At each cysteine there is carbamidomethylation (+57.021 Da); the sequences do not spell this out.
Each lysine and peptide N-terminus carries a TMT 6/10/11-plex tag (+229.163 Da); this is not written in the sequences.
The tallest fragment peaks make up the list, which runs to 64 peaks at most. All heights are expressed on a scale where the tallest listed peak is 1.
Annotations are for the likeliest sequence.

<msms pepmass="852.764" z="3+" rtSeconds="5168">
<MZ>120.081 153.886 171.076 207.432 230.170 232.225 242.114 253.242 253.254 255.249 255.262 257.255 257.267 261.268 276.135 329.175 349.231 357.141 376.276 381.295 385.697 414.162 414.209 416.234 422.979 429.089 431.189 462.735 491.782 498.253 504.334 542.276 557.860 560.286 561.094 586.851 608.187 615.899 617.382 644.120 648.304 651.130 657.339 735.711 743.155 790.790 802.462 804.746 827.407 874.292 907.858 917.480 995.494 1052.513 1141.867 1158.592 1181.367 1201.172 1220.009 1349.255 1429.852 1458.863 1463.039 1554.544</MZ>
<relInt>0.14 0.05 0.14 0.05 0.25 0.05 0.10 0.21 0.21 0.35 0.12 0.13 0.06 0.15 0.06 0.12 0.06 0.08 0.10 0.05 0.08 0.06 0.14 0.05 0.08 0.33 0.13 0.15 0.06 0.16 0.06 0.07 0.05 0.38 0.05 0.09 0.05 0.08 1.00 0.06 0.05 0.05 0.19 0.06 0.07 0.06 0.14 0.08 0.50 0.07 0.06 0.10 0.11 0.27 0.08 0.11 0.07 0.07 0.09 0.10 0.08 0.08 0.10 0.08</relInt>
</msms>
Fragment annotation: [(376.276, "y1 +K"), (504.334, "y3 +GA"), (617.382, "y4 +P[Oxidation]"), (802.462, "y6 +GQ"), (917.480, "y7 +D"), (1158.592, "y10 +P[Oxidation]GA"), (416.234, "b2 +GE"), (560.286, "b4 +SG"), (657.339, "b5 +P"), (827.407, "b7 +P[Oxidation]G"), (995.494, "b9 +PA"), (1052.513, "b10 +G"), (542.276, "b4-18"), (242.114, "internal-SGP"), (276.135, "internal-AGF"), (357.141, "internal-P[Oxidation]GAD"), (414.162, "internal-DGQP[Oxidation]"), (120.081, "imm. F"), (230.170, "tag ion")]
Possible peptides:
- GESGPP[Oxidation]GPAGFAGAP[Oxidation]GADGQP[Oxidation]GAK [75%]

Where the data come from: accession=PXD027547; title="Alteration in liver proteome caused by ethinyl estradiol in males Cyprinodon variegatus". The sample comes from Cyprinodon variegatus. Conditions of this sample: run type: fraction series; material: liver; sex: male; TMT mix: 5 ethinyl estradiol 100 ng/L pools and 5 solvent control (DMSO) pools; time: 7 days exposure. The proteins were cleaved with trypsin. The experiment used LTQ Orbitrap Elite as its mass spectrometer.